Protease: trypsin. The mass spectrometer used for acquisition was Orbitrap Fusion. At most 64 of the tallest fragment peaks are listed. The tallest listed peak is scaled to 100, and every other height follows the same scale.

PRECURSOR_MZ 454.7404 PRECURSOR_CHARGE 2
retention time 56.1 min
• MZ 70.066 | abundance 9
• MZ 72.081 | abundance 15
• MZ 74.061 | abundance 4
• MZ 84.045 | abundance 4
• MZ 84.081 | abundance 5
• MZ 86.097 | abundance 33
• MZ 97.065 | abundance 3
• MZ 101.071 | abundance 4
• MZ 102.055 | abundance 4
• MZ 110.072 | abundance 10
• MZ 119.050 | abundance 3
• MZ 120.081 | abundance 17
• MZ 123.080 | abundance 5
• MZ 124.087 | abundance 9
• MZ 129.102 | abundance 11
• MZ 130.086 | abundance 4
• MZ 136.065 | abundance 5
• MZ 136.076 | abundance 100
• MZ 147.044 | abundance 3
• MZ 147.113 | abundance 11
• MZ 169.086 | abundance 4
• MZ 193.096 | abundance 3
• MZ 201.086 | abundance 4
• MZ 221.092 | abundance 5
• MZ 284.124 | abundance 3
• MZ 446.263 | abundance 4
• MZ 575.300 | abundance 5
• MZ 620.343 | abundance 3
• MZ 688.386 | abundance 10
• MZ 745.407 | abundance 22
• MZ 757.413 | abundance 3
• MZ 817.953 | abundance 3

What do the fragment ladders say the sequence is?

Given a precursor m/z of 454.7404 and a charge of 2+, the neutral mass equals 907.466 Da.

y ladder, starting at 19.018 for water plus a proton, read from the C-terminus:
y1 147.113: +128.095 = K
y? 446.263: +299.150 = a gap (could be L/I + W, in either order)
y? 575.300: +129.037 = E
y? 688.386: +113.086 = L/I
y? 745.407: +57.021 = G
Last y -> MH+ (whole peptide): 163.07 = Y

Result: YGLE[299.150 Da]K, incomplete where a mass is shown. Any L could be I.

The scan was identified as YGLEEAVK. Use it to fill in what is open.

EAV weighs 299.148, for the gap of 299.150.
Whole peptide: calculated 907.465 Da, measured 907.466.

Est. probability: 0.99
Matched peaks: 136.08 (immonium Y); 86.10 (immonium L/I); 745.41 (y7); 72.08 (immonium V); 147.11 (y1); 129.10 (y1-H2O); 688.39 (y6); 84.08 (immonium K-NH3); 575.30 (y5); 221.09 (b2); 102.06 (immonium E); 446.26 (y4); 130.09 (y1-NH3); 84.05 (immonium E-H2O); 201.09 (EA internal); 193.10 (a2)